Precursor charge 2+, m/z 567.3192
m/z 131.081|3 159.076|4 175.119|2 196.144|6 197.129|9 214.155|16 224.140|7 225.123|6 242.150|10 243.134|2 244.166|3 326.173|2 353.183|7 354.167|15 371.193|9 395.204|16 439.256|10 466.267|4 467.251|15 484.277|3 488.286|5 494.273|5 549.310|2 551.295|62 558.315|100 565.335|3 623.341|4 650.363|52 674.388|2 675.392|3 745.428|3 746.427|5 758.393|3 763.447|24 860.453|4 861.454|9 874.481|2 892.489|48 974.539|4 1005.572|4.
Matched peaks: 175.119 [y1], 395.204 [y3], 494.273 [y4], 551.295 [y5], 650.363 [y6], 763.447 [y7], 892.489 [y8], 1005.572 [y9], 242.150 [b2], 371.193 [b3], 484.277 [b4], 746.427 [y7-NH3], 874.481 [y8-H2O], 224.140 [b2-H2O], 225.123 [b2-NH3], 353.183 [b3-H2O], 354.167 [b3-NH3], 466.267 [b4-H2O], 467.251 [b4-NH3], 565.335 [b5-H2O], 623.341 [b6-NH3], 214.155 [a2], 558.315 [prec-H2O++], 243.134 [internal LE]
Best candidate: QLEIVGVGYR, probability 99%
Elemental formula: C51H84N14O15
Calculated monoisotopic mass: 1132.6241 Da
Precursor mass error: -0.2 ppm
Intensity explained: 86%
Backbone bonds with an ion: 8 of 9
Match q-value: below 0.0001
Protein match: Large ribosomal subunit protein uL6 (rplF, A0A0D8FYR3)
Position in protein: 86-95
Observed mass: 1132.624 Da
Further peaks fit a co-eluting peptide: SALDASVPFPK [z=2] - 159.076 [b2], 244.166 [y2], 488.286 [y4], 674.388 [y6], 745.428 [y7], 860.453 [y8]

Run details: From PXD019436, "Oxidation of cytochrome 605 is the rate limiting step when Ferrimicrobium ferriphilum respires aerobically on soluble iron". Sample species: Ferrimicrobium acidiphilum DSM 19497. Proteolysis was carried out with trypsin. Fragmentation: HCD; instrument: Orbitrap Fusion.